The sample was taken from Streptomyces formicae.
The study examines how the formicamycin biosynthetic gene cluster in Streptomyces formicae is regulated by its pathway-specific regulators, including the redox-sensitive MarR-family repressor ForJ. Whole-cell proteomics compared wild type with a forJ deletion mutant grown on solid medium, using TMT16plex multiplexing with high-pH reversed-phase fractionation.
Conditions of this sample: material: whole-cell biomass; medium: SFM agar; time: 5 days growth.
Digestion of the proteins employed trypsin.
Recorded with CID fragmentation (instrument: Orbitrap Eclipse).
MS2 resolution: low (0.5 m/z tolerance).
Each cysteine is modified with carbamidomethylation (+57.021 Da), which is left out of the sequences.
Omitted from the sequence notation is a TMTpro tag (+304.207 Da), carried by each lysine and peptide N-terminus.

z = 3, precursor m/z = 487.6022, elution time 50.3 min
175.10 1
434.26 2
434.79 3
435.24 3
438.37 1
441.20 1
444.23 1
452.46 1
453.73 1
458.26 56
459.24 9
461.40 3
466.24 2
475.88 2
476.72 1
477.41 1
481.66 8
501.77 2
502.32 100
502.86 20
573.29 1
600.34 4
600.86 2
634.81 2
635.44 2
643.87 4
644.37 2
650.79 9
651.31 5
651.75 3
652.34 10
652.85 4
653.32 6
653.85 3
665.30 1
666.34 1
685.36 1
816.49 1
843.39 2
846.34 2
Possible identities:
- RPSGWDPVSR, very high
Chemical formula: C58[13C]7H102N18[15N]2O18
Monoisotopic mass: 1459.7857 Da
Precursor error: -0.6 ppm
Share of listed intensity explained: 65%
Bond coverage: 4 of 9
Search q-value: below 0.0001
Protein: Glycosyl transferase, family 2 (KY5_3198c, A0A291Q9L9)
Position in protein: 110-119
Organism: Streptomyces formicae
Interpreted peaks:
175.10 1 ?
434.26 2 ?
434.79 3 ?
435.24 3 ?
438.37 1 ?
441.20 1 ?
444.23 1 ?
452.46 1 ?
453.73 1 ?
458.26 56 y4
459.24 9 y4 iso1
461.40 3 b1
466.24 2 ?
475.88 2 ?
476.72 1 ?
477.41 1 ?
481.66 8 precursor-H2O+++
501.77 2 ?
502.32 100 b6++
502.86 20 ?
573.29 1 ?
600.34 4 b8++
600.86 2 ?
634.81 2 b9-H2O++
635.44 2 ?
643.87 4 b9++
644.37 2 ?
650.79 9 ?
651.31 5 ?
651.75 3 ?
652.34 10 ?
652.85 4 ?
653.32 6 ?
653.85 3 ?
665.30 1 ?
666.34 1 ?
685.36 1 ?
816.49 1 ?
843.39 2 ?
846.34 2 ?